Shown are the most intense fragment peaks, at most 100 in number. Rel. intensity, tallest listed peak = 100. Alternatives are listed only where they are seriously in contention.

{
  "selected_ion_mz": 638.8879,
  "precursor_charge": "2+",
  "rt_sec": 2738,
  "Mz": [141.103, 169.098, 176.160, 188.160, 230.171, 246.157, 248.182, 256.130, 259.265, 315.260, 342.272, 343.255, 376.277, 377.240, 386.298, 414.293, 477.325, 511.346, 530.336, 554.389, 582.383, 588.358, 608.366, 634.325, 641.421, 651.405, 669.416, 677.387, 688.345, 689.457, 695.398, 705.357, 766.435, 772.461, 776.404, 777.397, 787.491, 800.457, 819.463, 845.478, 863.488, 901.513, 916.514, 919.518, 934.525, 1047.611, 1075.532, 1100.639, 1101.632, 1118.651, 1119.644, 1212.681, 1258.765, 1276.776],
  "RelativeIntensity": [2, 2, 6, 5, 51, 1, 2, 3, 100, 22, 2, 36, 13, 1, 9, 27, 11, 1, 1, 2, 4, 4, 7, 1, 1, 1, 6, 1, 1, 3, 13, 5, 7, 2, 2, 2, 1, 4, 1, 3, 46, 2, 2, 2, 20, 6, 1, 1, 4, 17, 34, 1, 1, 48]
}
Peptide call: [TMT6plex]-LAPASMTK[TMT6plex]
P(correct): 99%
Modified residues: a TMT 6/10/11-plex tag on the N-terminus and a TMT 6/10/11-plex tag on K8
Calculated mass: 1275.7626 Da
Share of listed intensity explained: 62%
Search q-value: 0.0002
Source protein: D-alanyl-D-alanine carboxypeptidase DacF (dacF, P38422)
Location: 60-67
Ion assignments: 141.103 AP-CO internal; 169.098 AP internal; 230.171 whole tag; 256.130 PAS internal; 315.260 a1; 343.255 b1; 376.277 y1; 386.298 a2; 414.293 b2; 477.325 y2; 511.346 b3; 554.389 a4; 582.383 b4; 608.366 y3; 641.421 a5; 651.405 b5-H2O; 669.416 b5; 677.387 y4-H2O; 695.398 y4; 766.435 y5; 772.461 a6; 800.457 b6; 845.478 y6-H2O; 863.488 y6; 901.513 b7; 916.514 y7-H2O; 934.525 y7; 1276.776 precursor

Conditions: The biological material was derived from Bacillus subtilis PY79. Experimental condition: strain: PY79; material: mature spores; extract: high pH reversed-phase peptide fraction; fraction: 7. Cleaved with trypsin. Recorded on Orbitrap Fusion.